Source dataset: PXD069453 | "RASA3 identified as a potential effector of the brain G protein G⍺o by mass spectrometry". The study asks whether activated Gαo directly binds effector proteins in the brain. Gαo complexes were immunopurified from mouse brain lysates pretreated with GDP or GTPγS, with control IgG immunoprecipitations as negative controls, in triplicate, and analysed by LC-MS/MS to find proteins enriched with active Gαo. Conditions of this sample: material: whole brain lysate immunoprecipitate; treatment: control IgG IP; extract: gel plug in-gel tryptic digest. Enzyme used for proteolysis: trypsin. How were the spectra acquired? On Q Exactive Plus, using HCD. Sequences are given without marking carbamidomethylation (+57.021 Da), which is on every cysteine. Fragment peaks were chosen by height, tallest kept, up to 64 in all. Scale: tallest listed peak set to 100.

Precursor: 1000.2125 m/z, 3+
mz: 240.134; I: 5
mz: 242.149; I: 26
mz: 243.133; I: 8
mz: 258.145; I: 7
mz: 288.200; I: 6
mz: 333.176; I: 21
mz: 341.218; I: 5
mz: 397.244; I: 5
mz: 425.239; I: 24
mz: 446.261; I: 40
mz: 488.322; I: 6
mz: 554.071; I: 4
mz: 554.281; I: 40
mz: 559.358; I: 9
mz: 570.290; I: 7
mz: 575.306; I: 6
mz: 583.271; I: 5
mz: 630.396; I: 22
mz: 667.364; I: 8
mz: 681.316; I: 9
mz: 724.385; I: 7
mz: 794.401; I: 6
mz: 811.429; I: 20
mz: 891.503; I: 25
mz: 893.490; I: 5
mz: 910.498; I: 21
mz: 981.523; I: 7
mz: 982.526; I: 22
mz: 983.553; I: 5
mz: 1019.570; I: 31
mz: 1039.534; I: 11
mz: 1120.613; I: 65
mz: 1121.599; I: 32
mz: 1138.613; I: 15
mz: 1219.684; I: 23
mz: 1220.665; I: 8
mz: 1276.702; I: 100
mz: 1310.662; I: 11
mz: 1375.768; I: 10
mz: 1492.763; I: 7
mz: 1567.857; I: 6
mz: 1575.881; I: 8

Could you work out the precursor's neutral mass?
2997.616 Da, found by subtracting 1.00728 from the m/z and multiplying the difference by 3.

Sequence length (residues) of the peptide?
28 amino acid residues.

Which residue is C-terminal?
R, that is, arginine.

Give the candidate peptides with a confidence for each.
1. IQVNDQIVEVDGISLVGVTQNFAATVLR [99%]

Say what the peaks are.
y12+ 1276.702 | y10+ 1120.613 | y8++ 446.261 | b10-NH3+ 1121.599 | y9+ 1019.570 | b2+ 242.149 | y8+ 891.503 | y11+ 1219.684 | y6+ 630.396 | b8+ 910.498 | b7+ 811.429 | b10+ 1138.613 | b9+ 1039.534 | b12+ 1310.662 | y13+ 1375.768 | b6-NH3+ 681.316 | y5+ 559.358 | y15+ 1575.881 | b5+ 570.290 | internal-GIS 258.145 | b14-H2O+ 1492.763 | y4+ 488.322 | b7-NH3+ 794.401 | y2+ 288.200 | internal-GIS-H2O 240.134 | b3+ 341.218